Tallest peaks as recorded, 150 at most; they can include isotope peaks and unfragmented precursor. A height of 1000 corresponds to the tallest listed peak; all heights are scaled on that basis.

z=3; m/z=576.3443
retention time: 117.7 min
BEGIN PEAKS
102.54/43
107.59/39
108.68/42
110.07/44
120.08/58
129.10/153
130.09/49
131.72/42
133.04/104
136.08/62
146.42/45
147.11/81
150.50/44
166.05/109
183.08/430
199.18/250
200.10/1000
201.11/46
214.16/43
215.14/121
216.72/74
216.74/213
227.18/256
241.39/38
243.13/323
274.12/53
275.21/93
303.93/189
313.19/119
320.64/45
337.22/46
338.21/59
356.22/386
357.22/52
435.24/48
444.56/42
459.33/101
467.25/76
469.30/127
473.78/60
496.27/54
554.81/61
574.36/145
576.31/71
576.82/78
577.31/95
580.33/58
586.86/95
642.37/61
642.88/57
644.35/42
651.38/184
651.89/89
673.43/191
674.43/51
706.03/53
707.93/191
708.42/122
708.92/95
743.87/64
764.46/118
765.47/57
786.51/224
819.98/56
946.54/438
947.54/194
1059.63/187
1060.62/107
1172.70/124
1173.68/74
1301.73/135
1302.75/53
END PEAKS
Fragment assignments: 147.11 is y1 +K; 275.21 is y2 +K; 459.33 is y4 +AL; 574.36 is y5 +D; 673.43 is y6 +V; 337.22 is y6++; 786.51 is y7 +I; 946.54 is y8 +C[Carbamidomethyl]; 473.78 is y8++; 1059.63 is y9 +L; 1172.70 is y10 +L; 586.86 is y10++; 1301.73 is y11 +E; 651.38 is y11++; 707.93 is y12++ +I; 764.46 is y13++ +I; 200.10 is b2 +AQ; 313.19 is b3 +I; 129.10 is y1-H2O; 130.09 is y1-NH3; 642.37 is y11-H2O++; 819.98 is y14-NH3++; 183.08 is b2-NH3; 199.18 is internal-II-CO; 215.14 is internal-IE-CO; 227.18 is internal-II; 243.13 is internal-IE; 274.12 is internal-LC[Carbamidomethyl]; 338.21 is internal-IIE-H2O; 356.22 is internal-IIE; 469.30 is internal-IIEL; 133.04 is immonium C(cam); 201.11 is b2 13C; 357.22 is internal-IIE 13C; 642.88 is y11-H2O++ 13C; 651.89 is y11++ 13C; 947.54 is y8 13C
Candidates, best first:
  AQIIELLC[Carbamidomethyl]IVDALKK 99%
Modified residues: carbamidomethylation on C8 | Chemical formula: C78H139N19O22S | Cleavages seen: 12 of 14 | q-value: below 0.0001 | Species: Mus musculus | Precursor neutral mass: 1726.011 Da | Order taken from the database: A1-Q2, A12-L13

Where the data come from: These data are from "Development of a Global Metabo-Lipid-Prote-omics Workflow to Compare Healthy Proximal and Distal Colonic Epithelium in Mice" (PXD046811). The sample analysed here came from Mus musculus. The sample: genotype: wild type; health: healthy. The sample was digested using trypsin. Data were collected with HCD fragmentation on Q Exactive HF-X.